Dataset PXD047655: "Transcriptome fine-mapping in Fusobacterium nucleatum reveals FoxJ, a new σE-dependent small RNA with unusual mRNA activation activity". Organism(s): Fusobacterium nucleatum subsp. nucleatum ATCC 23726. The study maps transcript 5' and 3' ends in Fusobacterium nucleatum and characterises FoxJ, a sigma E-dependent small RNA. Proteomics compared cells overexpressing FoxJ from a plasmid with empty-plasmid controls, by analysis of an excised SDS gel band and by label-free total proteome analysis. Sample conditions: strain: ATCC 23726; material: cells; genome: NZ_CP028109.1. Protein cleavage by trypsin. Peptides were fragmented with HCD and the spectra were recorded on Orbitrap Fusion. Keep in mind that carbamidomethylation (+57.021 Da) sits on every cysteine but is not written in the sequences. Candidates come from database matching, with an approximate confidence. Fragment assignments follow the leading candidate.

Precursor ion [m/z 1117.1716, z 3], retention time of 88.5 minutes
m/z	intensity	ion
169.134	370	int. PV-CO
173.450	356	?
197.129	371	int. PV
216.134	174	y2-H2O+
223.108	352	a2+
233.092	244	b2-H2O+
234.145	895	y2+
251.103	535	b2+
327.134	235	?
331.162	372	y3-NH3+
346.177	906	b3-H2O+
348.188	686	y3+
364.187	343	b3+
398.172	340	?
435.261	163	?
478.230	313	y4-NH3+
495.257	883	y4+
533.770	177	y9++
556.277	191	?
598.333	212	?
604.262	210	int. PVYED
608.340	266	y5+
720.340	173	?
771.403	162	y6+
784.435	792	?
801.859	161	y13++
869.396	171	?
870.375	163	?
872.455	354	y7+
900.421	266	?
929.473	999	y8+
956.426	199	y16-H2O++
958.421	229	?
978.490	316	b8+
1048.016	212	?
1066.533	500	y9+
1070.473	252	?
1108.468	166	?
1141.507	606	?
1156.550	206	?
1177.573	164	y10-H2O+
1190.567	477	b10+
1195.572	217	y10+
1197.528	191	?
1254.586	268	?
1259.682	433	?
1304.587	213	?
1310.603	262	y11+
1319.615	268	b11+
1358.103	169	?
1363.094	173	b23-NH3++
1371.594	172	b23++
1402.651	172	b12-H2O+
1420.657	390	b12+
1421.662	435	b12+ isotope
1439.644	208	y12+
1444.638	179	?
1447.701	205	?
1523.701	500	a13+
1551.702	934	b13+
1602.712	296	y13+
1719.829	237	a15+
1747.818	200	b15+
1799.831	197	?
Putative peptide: YSLVEETRPDETMPVYEDEHGTYIFNSK, probability 90%
Elemental formula: C148H217N35O52S; Intensity explained: 69%; Bond coverage: 19 of 27; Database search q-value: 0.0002; Source protein: Peptidase, U32 family (yegQ, D5RCV1); Location: 203-230; Protein's organism: Fusobacterium nucleatum; Neutral mass: 3348.493 Da; Order taken from the database: Y1-S2, V4-R8, P9-D10, P14-V15, S27-K28